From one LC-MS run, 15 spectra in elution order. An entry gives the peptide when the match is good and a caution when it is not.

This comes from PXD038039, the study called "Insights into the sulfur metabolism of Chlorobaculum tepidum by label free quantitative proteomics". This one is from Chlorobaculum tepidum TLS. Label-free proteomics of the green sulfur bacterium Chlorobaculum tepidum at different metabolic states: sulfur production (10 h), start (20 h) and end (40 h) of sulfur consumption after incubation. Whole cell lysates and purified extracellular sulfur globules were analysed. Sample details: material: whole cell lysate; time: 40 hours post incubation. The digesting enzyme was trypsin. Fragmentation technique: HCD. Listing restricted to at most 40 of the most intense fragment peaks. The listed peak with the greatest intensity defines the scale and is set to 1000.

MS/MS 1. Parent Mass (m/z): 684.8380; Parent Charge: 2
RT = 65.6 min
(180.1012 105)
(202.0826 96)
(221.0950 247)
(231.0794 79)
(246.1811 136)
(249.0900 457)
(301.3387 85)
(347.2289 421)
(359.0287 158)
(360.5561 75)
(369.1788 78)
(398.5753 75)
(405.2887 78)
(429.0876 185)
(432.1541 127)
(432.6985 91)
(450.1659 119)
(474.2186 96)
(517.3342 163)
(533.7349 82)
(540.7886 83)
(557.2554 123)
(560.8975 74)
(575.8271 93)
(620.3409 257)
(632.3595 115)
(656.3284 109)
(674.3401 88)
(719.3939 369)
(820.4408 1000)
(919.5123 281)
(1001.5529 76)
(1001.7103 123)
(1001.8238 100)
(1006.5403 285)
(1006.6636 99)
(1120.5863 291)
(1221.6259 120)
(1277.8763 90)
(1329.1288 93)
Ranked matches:
* M[Oxidation]TNSVTSDAVTVK (confidence 0.99)
Calculated monoisotopic mass: 1367.6602 Da
Backbone bonds with an ion: 10 of 12
Organism: Chlorobaculum tepidum
Specificity: one end was not made by the enzyme
Fragment ions: 202.0826 int. NS; 221.0950 a2; 231.0794 b2-H2O; 246.1811 y2; 249.0900 b2; 347.2289 y3; 432.1541 b4-H2O; 450.1659 b4; 517.3342 y5; 632.3595 y6; 719.3939 y7; 820.4408 y8; 919.5123 y9; 1006.5403 y10; 1120.5863 y11; 1221.6259 y12

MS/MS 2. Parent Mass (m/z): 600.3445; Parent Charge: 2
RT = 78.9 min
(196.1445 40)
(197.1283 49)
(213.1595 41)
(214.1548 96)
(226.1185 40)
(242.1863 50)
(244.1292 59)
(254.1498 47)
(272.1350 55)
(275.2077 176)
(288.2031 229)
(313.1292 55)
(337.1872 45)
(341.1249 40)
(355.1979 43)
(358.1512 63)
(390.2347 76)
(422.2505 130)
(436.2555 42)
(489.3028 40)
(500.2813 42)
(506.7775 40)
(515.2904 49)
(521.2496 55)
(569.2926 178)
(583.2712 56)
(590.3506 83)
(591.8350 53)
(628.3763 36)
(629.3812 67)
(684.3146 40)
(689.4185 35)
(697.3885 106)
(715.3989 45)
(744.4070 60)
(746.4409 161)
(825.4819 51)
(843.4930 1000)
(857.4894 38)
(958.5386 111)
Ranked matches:
* QITIDKPDIR at M+1 (confidence 0.65)
* another sequence or form (confidence 0.35)
Fragment ions: 214.1548 a2; 288.2031 y2; 500.2813 y4; 628.3763 y5; 629.3812 y5 13C

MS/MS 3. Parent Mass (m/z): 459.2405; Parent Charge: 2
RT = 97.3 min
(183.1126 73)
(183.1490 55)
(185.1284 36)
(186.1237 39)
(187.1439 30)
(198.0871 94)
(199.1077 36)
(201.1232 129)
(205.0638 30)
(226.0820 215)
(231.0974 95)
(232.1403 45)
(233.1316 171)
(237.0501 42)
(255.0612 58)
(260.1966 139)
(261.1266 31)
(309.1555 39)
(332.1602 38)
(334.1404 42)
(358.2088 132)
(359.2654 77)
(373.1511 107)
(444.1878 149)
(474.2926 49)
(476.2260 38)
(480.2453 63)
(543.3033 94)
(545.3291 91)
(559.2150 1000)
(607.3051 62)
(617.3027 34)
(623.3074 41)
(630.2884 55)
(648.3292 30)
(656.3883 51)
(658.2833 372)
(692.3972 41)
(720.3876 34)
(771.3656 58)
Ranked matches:
* QD[Dehydrated]FADVLK (confidence 0.90)
Calculated monoisotopic mass: 916.4654 Da
Backbone bonds with an ion: 6 of 7
Organism: Chlorobaculum tepidum
Fragment ions: 198.0871 a2; 226.0820 b2; 260.1966 y2; 334.1404 int. FAD; 359.2654 y3; 373.1511 b3; 444.1878 b4; 474.2926 y4; 545.3291 y5; 559.2150 b5; 630.2884 a6; 658.2833 b6; 692.3972 y6; 771.3656 b7

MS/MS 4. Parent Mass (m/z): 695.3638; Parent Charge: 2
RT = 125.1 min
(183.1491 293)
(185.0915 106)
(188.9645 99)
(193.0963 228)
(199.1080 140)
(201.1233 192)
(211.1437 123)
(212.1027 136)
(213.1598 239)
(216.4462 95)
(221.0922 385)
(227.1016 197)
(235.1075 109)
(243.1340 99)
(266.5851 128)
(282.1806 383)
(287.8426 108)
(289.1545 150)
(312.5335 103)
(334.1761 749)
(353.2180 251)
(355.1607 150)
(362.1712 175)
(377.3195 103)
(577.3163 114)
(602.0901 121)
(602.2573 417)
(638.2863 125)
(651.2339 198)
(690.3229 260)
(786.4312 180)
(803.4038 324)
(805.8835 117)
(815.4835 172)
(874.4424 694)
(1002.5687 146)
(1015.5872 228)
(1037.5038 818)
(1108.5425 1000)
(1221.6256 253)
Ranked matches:
* APIAYALAW[Dioxidation]PER (confidence 0.85)
* another sequence or form (confidence 0.15)
Calculated monoisotopic mass: 1388.7089 Da
Backbone bonds with an ion: 6 of 11
Organism: Chlorobaculum tepidum
Fragment ions: 183.1491 int. PI-CO; 199.1080 int. PE-CO; 211.1437 int. PI; 227.1016 int. PE; 235.1075 int. AY; 282.1806 b3; 353.2180 b4; 602.2573 y4-NH3; 690.3229 y5; 803.4038 y6; 874.4424 y7; 1037.5038 y8; 1108.5425 y9; 1221.6256 y10

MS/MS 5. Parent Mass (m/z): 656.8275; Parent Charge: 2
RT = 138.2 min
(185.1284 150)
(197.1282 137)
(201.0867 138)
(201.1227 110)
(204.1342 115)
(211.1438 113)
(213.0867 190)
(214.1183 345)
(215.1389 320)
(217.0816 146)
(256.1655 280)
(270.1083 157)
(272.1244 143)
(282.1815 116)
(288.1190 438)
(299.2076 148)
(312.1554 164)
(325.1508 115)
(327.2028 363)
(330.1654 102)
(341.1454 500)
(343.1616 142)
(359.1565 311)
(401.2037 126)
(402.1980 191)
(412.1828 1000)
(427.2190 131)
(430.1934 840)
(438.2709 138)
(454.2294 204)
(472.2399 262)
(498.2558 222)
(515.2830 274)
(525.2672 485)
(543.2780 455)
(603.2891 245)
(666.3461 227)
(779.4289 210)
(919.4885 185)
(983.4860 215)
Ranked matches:
* ETVGM[Oxidation]LFDSLGK (confidence 0.75)
* another sequence or form (confidence 0.25)
Fragment ions: 204.1342 y2; 213.0867 b2-H2O; 299.2076 y3-H2O; 312.1554 b3-H2O; 330.1654 b3; 666.3461 y6; 779.4289 y7; 919.4885 y9-CH4SO; 983.4860 y9

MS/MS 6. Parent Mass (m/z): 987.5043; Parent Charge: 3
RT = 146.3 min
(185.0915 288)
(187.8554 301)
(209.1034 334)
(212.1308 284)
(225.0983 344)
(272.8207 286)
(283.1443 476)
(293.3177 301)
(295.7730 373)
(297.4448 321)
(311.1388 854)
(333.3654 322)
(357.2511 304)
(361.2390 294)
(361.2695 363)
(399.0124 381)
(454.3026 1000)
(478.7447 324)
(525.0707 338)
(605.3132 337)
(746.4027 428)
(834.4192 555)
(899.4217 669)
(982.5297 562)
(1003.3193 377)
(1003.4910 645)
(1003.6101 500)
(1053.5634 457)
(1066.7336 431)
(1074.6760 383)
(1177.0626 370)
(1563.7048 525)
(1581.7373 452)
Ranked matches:
* YFVISHSPAYTAQDIAAAAHVSGNELVK at M+1 (confidence 0.60)
* another sequence or form (confidence 0.40)
Fragment ions: 283.1443 a2; 311.1388 b2; 746.4027 y7; 834.4192 b7; 982.5297 y9; 1053.5634 y10; 1563.7048 b14-NH3

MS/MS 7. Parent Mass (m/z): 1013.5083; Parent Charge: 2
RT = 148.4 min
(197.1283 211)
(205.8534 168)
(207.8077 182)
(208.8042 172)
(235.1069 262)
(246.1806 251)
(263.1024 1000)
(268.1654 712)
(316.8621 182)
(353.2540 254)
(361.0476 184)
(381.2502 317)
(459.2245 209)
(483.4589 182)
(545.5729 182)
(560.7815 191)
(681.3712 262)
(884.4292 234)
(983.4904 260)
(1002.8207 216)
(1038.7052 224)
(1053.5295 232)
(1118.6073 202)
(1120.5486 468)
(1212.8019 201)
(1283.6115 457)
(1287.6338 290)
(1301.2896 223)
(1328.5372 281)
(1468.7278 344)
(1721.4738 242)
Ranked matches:
* FDVPVAIYHVSGEYAMVK at M+1 (confidence 0.90)
Calculated monoisotopic mass: 2024.0077 Da
Backbone bonds with an ion: 7 of 17
Organism: Chlorobaculum tepidum
Fragment ions: 235.1069 a2; 246.1806 y2; 263.1024 b2; 268.1654 int. PVA; 381.2502 int. PVAI; 459.2245 b4; 560.7815 y10^2; 681.3712 int. PVAIYH; 884.4292 y8; 983.4904 y9; 1120.5486 y10; 1283.6115 y11

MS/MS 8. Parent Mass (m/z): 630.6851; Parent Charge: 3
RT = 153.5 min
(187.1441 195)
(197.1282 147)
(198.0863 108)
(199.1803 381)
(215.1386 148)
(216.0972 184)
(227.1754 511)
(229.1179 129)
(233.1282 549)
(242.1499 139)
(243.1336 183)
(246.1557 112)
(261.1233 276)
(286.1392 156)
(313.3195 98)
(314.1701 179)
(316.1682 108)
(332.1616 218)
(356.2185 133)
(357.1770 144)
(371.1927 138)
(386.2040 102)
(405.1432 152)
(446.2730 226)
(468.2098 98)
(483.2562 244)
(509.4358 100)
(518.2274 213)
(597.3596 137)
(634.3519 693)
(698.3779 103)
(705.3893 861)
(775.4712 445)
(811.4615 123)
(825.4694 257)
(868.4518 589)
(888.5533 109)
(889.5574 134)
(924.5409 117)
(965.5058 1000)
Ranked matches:
* LLLEAGLDVPYASTSIAR at M+1 (confidence 0.99)
Calculated monoisotopic mass: 1888.0306 Da
Backbone bonds with an ion: 9 of 17
Organism: Chlorobaculum tepidum
Fragment ions: 197.1282 int. VP; 199.1803 a2; 215.1386 int. LE-CO; 227.1754 b2; 229.1179 int. LD; 233.1282 int. PY-CO; 242.1499 int. AGL; 243.1336 int. LE; 246.1557 y2; 261.1233 int. PY; 286.1392 int. GLD; 314.1701 int. LEA; 332.1616 int. PYA; 356.2185 int. LLE; 357.1770 int. AGLD; 371.1927 int. LEAG; 446.2730 y4; 483.2562 y9^2; 597.3596 b6; 634.3519 y6; 705.3893 y7; 825.4694 b8; 868.4518 y8; 924.5409 b9; 965.5058 y9

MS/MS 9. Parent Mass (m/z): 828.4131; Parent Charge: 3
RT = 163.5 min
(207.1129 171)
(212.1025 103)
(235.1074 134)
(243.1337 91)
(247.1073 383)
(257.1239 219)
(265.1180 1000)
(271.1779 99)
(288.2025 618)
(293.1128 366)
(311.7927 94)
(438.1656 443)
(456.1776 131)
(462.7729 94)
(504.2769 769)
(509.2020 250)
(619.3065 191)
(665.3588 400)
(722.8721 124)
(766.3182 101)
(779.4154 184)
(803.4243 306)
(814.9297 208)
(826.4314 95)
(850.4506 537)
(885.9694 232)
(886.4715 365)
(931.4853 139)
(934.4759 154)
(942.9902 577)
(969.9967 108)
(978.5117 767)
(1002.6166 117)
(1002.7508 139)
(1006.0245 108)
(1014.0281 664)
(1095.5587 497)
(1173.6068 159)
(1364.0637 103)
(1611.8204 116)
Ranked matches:
* EYYAANAAALDRELQALDSEIR at M+1 (confidence 0.99)
Calculated monoisotopic mass: 2481.2136 Da
Backbone bonds with an ion: 16 of 21
Organism: Chlorobaculum tepidum
Fragment ions: 207.1129 int. YA-CO; 235.1074 int. YA; 243.1337 int. EL; 257.1239 int. AAN; 265.1180 a2; 271.1779 y2-NH3; 288.2025 y2; 293.1128 b2; 438.1656 b3-H2O; 456.1776 b3; 504.2769 y4; 509.2020 b4-H2O; 619.3065 y5; 665.3588 y11^2; 722.8721 y12^2; 779.4154 y13^2; 803.4243 y7; 814.9297 y14^2; 850.4506 y15^2; 885.9694 y16^2; 886.4715 y16^2 13C; 931.4853 y8; 934.4759 y17-NH3^2; 942.9902 y17^2; 969.9967 y18-NH3^2; 978.5117 y18^2; 1014.0281 y19^2; 1095.5587 y20^2; 1173.6068 y10; 1611.8204 y14-NH3

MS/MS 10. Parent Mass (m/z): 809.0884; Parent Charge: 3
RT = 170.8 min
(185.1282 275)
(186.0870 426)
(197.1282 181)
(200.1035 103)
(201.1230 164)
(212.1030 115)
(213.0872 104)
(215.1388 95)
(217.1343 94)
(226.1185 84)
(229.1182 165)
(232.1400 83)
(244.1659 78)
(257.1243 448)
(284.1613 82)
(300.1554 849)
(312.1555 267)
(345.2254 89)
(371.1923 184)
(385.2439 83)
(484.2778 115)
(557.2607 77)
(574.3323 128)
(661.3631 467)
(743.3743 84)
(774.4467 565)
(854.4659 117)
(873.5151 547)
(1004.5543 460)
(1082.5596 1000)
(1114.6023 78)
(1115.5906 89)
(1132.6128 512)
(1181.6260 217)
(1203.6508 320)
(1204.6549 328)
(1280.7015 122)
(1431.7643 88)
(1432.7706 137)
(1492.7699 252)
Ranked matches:
* GQAIYLTANPDVVPMALLHNMR at M+1 (confidence 0.90)
Calculated monoisotopic mass: 2423.2454 Da
Backbone bonds with an ion: 8 of 21
Organism: Chlorobaculum tepidum
Fragment ions: 186.0870 b2; 257.1243 b3; 312.1555 int. PDV; 557.2607 y4; 854.4659 y7; 1082.5596 y9; 1181.6260 y10; 1280.7015 y11; 1492.7699 y13

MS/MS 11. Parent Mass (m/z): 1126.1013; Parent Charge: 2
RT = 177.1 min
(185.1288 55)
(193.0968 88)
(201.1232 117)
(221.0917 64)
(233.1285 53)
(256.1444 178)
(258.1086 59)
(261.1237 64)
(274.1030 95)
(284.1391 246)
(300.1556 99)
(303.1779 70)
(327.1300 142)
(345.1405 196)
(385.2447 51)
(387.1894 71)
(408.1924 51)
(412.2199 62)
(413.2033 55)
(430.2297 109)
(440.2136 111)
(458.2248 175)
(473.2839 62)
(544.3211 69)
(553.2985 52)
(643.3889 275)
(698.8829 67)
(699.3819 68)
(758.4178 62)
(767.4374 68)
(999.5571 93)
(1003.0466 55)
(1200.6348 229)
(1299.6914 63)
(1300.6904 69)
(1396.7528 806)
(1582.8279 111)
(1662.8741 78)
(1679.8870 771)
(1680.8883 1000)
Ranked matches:
* LSADALPWPVSNLQDVAGLAGR at M+1 (confidence 0.99)
Calculated monoisotopic mass: 2249.1804 Da
Backbone bonds with an ion: 14 of 21
Organism: Chlorobaculum tepidum
Fragment ions: 185.1288 int. AL; 201.1232 b2; 256.1444 int. PW-CO; 258.1086 int. ADA; 274.1030 int. SAD; 284.1391 int. PW; 300.1556 int. DAL; 303.1779 y3; 345.1405 int. SADA; 387.1894 b4; 430.2297 a5; 440.2136 b5-H2O; 458.2248 b5; 473.2839 y5; 544.3211 y6; 553.2985 b6-H2O; 643.3889 y7; 698.8829 y14^2; 699.3819 y14^2 13C; 758.4178 y8; 999.5571 y10; 1200.6348 y12; 1299.6914 y13; 1300.6904 y13 13C; 1396.7528 y14; 1582.8279 y15; 1662.8741 y16-NH3; 1679.8870 y16; 1680.8883 y16 13C

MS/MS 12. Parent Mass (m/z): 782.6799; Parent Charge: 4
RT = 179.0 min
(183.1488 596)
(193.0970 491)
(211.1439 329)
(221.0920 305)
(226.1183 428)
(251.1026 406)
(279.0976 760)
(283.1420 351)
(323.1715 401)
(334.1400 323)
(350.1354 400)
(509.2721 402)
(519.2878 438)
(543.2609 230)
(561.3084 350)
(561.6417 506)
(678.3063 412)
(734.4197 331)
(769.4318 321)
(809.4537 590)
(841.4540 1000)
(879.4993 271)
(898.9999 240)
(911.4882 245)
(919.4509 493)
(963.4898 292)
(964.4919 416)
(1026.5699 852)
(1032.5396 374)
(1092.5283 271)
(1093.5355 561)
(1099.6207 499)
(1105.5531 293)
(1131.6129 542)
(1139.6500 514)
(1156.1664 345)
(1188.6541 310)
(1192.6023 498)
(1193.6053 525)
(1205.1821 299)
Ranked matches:
* VSPPQPEELQLLLPGQM[Oxidation]LISAVHLGTVSR at M+2 (confidence 0.70)
* VSPPQPEELQLLLP[Oxidation]GQMLISAVHLGTVSR at M+2 (confidence 0.15)
* another sequence or form (confidence 0.15)
Positional isomers that this scan does not fully resolve.
Organism: Chlorobaculum tepidum
Fragment ions (best match): 283.1420 int. PGQ; 323.1715 int. PPQ; 509.2721 b5; 519.2878 y5; 543.2609 int. PGQM[Oxidation]L; 561.3084 y16^3; 561.6417 y16^3 13C; 678.3063 int. PPQPEE; 769.4318 y7; 809.4537 y16-CH4SO^2; 841.4540 y16^2; 1026.5699 y10; 1105.5531 b10; 1139.6500 y11

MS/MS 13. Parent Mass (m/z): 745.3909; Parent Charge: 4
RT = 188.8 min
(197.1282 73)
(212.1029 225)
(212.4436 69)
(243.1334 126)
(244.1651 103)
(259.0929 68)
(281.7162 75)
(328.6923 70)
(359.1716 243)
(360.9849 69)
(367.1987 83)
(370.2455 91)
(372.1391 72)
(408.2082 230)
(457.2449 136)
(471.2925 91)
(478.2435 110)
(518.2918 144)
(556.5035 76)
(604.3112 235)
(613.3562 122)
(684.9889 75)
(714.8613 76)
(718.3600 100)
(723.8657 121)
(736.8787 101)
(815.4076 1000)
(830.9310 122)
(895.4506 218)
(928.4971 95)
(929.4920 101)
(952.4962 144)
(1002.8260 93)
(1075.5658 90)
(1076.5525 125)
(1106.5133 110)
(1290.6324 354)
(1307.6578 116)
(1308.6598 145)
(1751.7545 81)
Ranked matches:
* KGLATAGYNDDLAKLEEIFLPNFFYK at M+1 (confidence 0.99)
Calculated monoisotopic mass: 2976.5273 Da
Backbone bonds with an ion: 13 of 25
Organism: Chlorobaculum tepidum
Fragment ions: 212.1029 int. PN; 243.1334 int. LE; 259.0929 int. EE; 359.1716 int. PNF; 370.2455 b4; 408.2082 y6^2; 457.2449 y3; 471.2925 b5; 604.3112 y4; 714.8613 y11-H2O^2; 718.3600 y5; 723.8657 y11^2; 815.4076 y6; 830.9310 b16^2; 895.4506 b17^2; 928.4971 y7; 929.4920 y7 13C; 1075.5658 y8; 1106.5133 b11; 1290.6324 b13

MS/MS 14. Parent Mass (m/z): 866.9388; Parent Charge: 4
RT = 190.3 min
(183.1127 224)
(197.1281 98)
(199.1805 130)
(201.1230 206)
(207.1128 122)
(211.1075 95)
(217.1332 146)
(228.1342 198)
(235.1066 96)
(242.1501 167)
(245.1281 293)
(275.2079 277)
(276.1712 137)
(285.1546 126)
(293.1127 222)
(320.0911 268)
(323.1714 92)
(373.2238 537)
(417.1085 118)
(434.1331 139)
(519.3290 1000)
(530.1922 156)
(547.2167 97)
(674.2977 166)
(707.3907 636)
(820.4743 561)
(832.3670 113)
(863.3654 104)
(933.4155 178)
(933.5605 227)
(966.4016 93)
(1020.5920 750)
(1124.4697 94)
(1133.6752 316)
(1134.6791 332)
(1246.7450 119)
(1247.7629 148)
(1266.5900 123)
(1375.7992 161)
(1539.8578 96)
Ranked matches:
* INGM[Oxidation]DISFVTSAKTDEEAYELLSLLGMPFKK at M+1 (confidence 0.90)
Calculated monoisotopic mass: 3462.7302 Da
Backbone bonds with an ion: 11 of 30
Organism: Chlorobaculum tepidum
Fragment ions: 183.1127 int. IS-H2O; 201.1230 int. IS; 207.1128 int. SF-CO; 211.1075 b2-NH3; 217.1332 int. PF-CO; 228.1342 b2; 235.1066 int. SF; 245.1281 int. PF; 275.2079 y2; 276.1712 int. FK; 285.1546 b3; 293.1127 int. YE; 320.0911 int. GM[Oxidation]D; 373.2238 int. PFK; 434.1331 int. NGM[Oxidation]D; 519.3290 y4; 530.1922 b5-NH3; 547.2167 b5; 707.3907 y6; 820.4743 y7; 933.5605 y8; 1020.5920 y9; 1133.6752 y10; 1134.6791 y10 13C; 1375.7992 y12

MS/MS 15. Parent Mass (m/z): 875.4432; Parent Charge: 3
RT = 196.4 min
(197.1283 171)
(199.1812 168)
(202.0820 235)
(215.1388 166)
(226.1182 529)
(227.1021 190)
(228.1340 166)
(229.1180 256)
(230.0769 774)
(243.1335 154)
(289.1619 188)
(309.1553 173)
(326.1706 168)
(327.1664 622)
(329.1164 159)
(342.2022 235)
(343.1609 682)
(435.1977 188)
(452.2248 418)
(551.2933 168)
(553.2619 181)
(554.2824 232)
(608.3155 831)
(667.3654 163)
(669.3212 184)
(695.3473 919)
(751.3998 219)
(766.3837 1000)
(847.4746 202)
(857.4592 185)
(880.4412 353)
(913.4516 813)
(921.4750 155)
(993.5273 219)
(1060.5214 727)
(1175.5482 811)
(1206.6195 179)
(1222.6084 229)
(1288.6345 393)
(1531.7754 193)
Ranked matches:
* NDLPQTPEVVEILDFFASGVYNR at M+1 (confidence 0.99)
Calculated monoisotopic mass: 2622.2966 Da
Backbone bonds with an ion: 12 of 22
Organism: Chlorobaculum tepidum
Fragment ions: 202.0820 a2; 215.1388 int. EI-CO; 226.1182 int. PQ; 227.1021 int. PE; 229.1180 int. DL; 230.0769 b2; 243.1335 int. EI; 289.1619 y2; 309.1553 int. PQT-H2O; 326.1706 int. DLP; 327.1664 int. PQT; 342.2022 int. VEI; 343.1609 b3; 435.1977 y3-NH3; 452.2248 y3; 551.2933 y4; 553.2619 int. PQTPE; 554.2824 int. PEVVE; 608.3155 y5; 667.3654 int. PEVVEI; 669.3212 b6; 695.3473 y6; 913.4516 y8; 1060.5214 y9; 1175.5482 y10; 1288.6345 y11